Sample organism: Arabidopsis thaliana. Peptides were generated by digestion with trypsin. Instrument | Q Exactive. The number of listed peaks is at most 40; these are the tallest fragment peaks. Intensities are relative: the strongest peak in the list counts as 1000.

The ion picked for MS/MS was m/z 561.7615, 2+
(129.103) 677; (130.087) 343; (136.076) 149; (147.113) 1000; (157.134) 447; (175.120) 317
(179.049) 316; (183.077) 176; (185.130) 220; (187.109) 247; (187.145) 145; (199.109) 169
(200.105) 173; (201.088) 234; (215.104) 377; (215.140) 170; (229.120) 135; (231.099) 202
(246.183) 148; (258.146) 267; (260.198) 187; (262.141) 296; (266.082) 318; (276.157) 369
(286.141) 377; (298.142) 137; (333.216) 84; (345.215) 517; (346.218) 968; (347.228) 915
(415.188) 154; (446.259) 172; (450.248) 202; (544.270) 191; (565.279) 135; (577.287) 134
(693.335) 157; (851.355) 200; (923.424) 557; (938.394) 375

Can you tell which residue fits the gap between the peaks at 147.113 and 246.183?
A residue mass of 99.068, that of valine (V), matches the observed gap of 99.070.

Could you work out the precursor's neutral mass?
Mass (neutral) 1121.508 Da, computed as (m/z − 1.00728) × 2.

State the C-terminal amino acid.
Lysine, symbol K.

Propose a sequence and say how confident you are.
LASGGC[+57.0215]DN[+0.9840]TVK (98%)

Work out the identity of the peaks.
y1 (147.11) | y2 (246.18) | y3 (347.23) | y5 (577.29) | y8 (851.36) | y9 (938.39) | b2 (185.13) | y1-H2O (129.10) | y1-NH3 (130.09) | a2 (157.13)